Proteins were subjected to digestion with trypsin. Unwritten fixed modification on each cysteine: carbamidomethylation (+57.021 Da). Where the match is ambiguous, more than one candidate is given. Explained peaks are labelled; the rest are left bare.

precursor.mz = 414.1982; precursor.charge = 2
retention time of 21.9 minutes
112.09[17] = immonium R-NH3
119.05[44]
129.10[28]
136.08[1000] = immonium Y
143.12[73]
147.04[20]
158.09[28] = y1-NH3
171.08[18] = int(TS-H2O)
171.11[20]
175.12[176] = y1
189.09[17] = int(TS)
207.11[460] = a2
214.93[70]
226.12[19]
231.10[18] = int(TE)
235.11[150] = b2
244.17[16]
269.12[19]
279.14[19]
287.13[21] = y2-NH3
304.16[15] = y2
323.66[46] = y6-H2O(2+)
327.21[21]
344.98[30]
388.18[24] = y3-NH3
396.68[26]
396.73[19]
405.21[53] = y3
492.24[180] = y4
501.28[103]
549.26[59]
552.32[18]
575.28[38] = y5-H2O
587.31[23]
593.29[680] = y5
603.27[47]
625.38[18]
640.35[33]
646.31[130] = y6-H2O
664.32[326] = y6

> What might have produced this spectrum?
YATSTER (prob. 0.99)

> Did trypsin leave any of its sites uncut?
None.

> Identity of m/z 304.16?
m/z 304.16 corresponds to y2, i.e. the last 2 residues (ER), charge 1+.